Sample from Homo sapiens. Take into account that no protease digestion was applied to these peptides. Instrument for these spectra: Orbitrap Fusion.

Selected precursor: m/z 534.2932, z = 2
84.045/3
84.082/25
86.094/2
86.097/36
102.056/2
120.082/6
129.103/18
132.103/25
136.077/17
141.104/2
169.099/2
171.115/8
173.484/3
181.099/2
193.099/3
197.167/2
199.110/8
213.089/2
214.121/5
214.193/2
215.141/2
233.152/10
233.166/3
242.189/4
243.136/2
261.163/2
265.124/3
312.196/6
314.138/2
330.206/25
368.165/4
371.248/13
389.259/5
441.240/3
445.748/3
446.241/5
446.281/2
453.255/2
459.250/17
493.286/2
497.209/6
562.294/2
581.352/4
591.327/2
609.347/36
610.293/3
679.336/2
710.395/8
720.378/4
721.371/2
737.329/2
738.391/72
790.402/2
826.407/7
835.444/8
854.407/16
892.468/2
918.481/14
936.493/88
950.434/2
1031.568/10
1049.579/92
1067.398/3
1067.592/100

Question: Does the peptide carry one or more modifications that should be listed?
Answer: Nope.

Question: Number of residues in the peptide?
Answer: Residue count: 9.

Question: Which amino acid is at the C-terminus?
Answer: L/I = leucine or isoleucine.

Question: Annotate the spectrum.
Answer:
132.103 y1
233.152 y2
330.206 y3
459.250 y4
679.336 y6
826.407 y7
242.189 b2
389.259 b3
446.281 b4
609.347 b5
738.391 b6
835.444 b7
936.493 b8
215.141 y2-18
312.196 y3-18
441.240 y4-18
371.248 b3-18
720.378 b6-18
918.481 b8-18
214.193 a2
581.352 a5
710.395 a6
1067.592 p
171.115 internal-PT-28
181.099 internal-PT-18
199.110 internal-PT
233.166 internal-LF-28
261.163 internal-LF
368.165 internal-FGY
497.209 internal-FGYE
84.045 immonium E-18
84.082 immonium K-17
86.097 immonium L/I
102.056 immonium E
120.082 immonium F
136.077 immonium Y

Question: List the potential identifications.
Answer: KLFGYEPTI (99%)

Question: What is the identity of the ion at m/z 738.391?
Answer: m/z 738.391 is b6: the first 6 residues (KLFGYE), charge 1+.

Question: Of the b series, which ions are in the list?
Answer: b2, b3, b4, b5, b6, b7 and b8.